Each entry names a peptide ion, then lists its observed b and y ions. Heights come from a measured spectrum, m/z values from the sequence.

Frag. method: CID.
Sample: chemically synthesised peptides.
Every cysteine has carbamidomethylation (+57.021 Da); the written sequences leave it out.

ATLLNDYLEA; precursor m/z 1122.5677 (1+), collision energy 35
399.260 ... 20 (b4) / 513.303 ... 30 (b5) / 610.272 ... 70 (y5) / 628.330 ... 120 (b6) /
724.315 ... 70 (y6) / 791.393 ... 320 (b7) / 837.399 ... 70 (y7) / 904.477 ... 609 (b8) /
950.483 ... 100 (y8) / 1033.520 ... 999 (b9) / 1051.531 ... 20 (y9)

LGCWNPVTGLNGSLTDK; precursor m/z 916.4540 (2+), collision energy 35
331.143 ... 40 (b3) / 363.187 ... 30 (y3) / 476.271 ... 20 (y4) / 517.223 ... 20 (b4) /
563.304 ... 20 (y5) / 620.325 ... 110 (y6) / 631.266 ... 140 (b5) / 728.318 ... 30 (b6) /
734.368 ... 170 (y7) / 751.386 ... 10 (y14^2) / 827.387 ... 130 (b7) / 831.401 ... 60 (y15^2) /
847.452 ... 40 (y8) / 859.912 ... 30 (y16^2) / 904.473 ... 270 (y9) / 928.435 ... 40 (b8) /
985.456 ... 30 (b9) / 1005.521 ... 390 (y10) / 1098.540 ... 80 (b10) / 1104.589 ... 50 (y11) /
1201.642 ... 999 (y12) / 1212.583 ... 60 (b11) / 1269.604 ... 10 (b12) / 1315.685 ... 250 (y13) /
1356.636 ... 20 (b13) / 1469.721 ... 30 (b14) / 1501.765 ... 60 (y14) / 1570.768 ... 20 (b15) /
1685.795 ... 40 (b16)

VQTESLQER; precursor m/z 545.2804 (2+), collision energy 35
175.119 ... 20 (y1) / 228.134 ... 250 (b2) / 304.162 ... 40 (y2) / 329.182 ... 50 (b3) /
431.717 ... 10 (y7^2) / 432.220 ... 80 (y3) / 458.225 ... 60 (b4) / 495.746 ... 80 (y8^2) /
632.336 ... 180 (y5) / 658.341 ... 30 (b6) / 761.379 ... 150 (y6) / 786.399 ... 20 (b7) /
862.427 ... 999 (y7) / 915.442 ... 20 (b8)

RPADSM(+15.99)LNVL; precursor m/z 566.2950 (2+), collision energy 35
231.170 ... 20 (y2) / 451.213 ... 150 (b8^2) / 500.748 ... 999 (b9^2) / 674.293 ... 10 (b6) /
787.377 ... 20 (b7) / 901.420 ... 80 (b8) / 1000.488 ... 20 (b9)

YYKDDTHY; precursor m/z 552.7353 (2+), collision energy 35
182.081 ... 20 (y1) / 319.140 ... 110 (y2) / 327.134 ... 260 (b2) / 389.672 ... 330 (y6^2) /
420.188 ... 829 (y3) / 455.229 ... 50 (b3) / 462.198 ... 999 (b7^2) / 471.204 ... 869 (y7^2) /
535.215 ... 729 (y4) / 570.256 ... 110 (b4) / 650.242 ... 529 (y5) / 685.283 ... 939 (b5) /
778.337 ... 949 (y6) / 786.330 ... 90 (b6) / 923.389 ... 100 (b7) / 941.400 ... 140 (y7)

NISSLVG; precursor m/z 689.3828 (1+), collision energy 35
228.134 ... 20 (b2) / 315.166 ... 10 (b3) / 402.198 ... 20 (b4) / 462.256 ... 50 (y5) /
515.282 ... 230 (b5) / 614.351 ... 999 (b6)

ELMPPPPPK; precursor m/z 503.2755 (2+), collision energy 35
147.113 ... 22 (y1) / 243.134 ... 176 (b2) / 244.166 ... 77 (y2) / 268.166 ... 33 (y5^2) /
316.692 ... 999 (y6^2) / 341.218 ... 77 (y3) / 374.174 ... 220 (b3) / 382.212 ... 220 (y7^2) /
438.271 ... 132 (y4) / 471.227 ... 362 (b4) / 535.324 ... 252 (y5) / 568.280 ... 22 (b5) /
632.377 ... 944 (y6) / 665.333 ... 11 (b6) / 762.385 ... 22 (b7) / 763.417 ... 132 (y7) /
859.438 ... 66 (b8) / 876.501 ... 33 (y8)

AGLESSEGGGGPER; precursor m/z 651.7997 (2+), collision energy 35
242.150 ... 105 (b3) / 315.154 ... 53 (y7^2) / 371.193 ... 210 (b4) / 379.675 ... 105 (y8^2) /
401.214 ... 184 (y3) / 458.236 ... 315 (y4) / 466.707 ... 53 (y10^2) / 515.257 ... 237 (y5) /
531.228 ... 210 (y11^2) / 545.257 ... 131 (b6) / 572.279 ... 447 (y6) / 587.770 ... 394 (y12^2) /
616.281 ... 289 (y13^2) / 629.300 ... 999 (y7) / 674.299 ... 131 (b7) / 731.321 ... 79 (b8) /
758.343 ... 315 (y8) / 788.342 ... 105 (b9) / 845.375 ... 447 (y9) / 902.385 ... 79 (b11) /
932.407 ... 841 (y10) / 999.438 ... 26 (b12) / 1061.449 ... 184 (y11) / 1128.480 ... 131 (b13)

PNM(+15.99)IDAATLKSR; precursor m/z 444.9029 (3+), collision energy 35
175.119 ... 307 (y1) / 212.103 ... 173 (b2) / 252.169 ... 96 (y4^2) / 262.151 ... 269 (y2) /
302.692 ... 365 (y5^2) / 338.211 ... 538 (y6^2) / 359.138 ... 307 (b3) / 373.730 ... 999 (y7^2) /
390.246 ... 442 (y3) / 431.243 ... 442 (y8^2) / 472.222 ... 173 (b4) / 487.785 ... 500 (y9^2) /
503.330 ... 346 (y4) / 536.279 ... 346 (b10^2) / 561.303 ... 788 (y10^2) / 579.795 ... 192 (b11^2) /
587.249 ... 845 (b5) / 604.378 ... 288 (y5) / 618.324 ... 903 (y11^2) / 658.286 ... 135 (b6) /
675.415 ... 634 (y6) / 729.324 ... 77 (b7) / 746.452 ... 77 (y7) / 830.371 ... 38 (b8) /
861.479 ... 77 (y8)